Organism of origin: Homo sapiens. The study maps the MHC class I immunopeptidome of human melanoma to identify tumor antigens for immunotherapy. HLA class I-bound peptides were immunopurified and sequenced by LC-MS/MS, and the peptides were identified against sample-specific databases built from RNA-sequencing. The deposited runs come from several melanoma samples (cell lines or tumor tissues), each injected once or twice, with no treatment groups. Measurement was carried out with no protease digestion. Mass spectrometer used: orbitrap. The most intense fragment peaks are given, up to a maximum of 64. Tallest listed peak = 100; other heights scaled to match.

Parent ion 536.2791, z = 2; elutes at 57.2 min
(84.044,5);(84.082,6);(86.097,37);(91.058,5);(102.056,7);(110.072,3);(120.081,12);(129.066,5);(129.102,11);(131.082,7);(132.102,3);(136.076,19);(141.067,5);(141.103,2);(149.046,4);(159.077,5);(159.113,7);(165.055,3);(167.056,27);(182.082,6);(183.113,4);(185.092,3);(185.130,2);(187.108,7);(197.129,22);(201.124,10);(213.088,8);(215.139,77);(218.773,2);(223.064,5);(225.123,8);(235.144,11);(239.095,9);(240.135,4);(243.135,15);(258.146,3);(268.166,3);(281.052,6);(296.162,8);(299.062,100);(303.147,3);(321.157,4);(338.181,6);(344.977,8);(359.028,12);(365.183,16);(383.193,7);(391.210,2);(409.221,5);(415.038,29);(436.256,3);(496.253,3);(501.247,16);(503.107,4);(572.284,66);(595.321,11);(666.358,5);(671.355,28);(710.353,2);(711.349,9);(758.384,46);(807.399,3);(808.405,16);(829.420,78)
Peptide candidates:
- EIASVAYRY	almost certain, 99%
Modifications: none; Monoisotopic mass: 1070.5397 Da; Mass error: +3.7 ppm; Protein match: Eukaryotic translation initiation factor 3 subunit D (EIF3D, O15371); Protein positions: 352-360; Observed mass: 1070.544 Da; Order taken from the database: E1-I2
What each peak is:
84.044: E-H2O immonium
86.097: L/I immonium
102.056: a1
131.082: int(AS-CO)
136.076: Y immonium
141.067: int(AS-H2O)
159.077: int(AS)
159.113: int(SV-CO)
182.082: y1
185.130: int(IA)
187.108: int(SV)
215.139: a2
225.123: b2-H2O
240.135: int(ASV-H2O)
243.135: b2
258.146: int(ASV)
296.162: b3-H2O
321.157: y2-NH3
338.181: y2
383.193: b4-H2O
391.210: int(AYR)
501.247: y3
572.284: y4
671.355: y5
758.384: y6
829.420: y7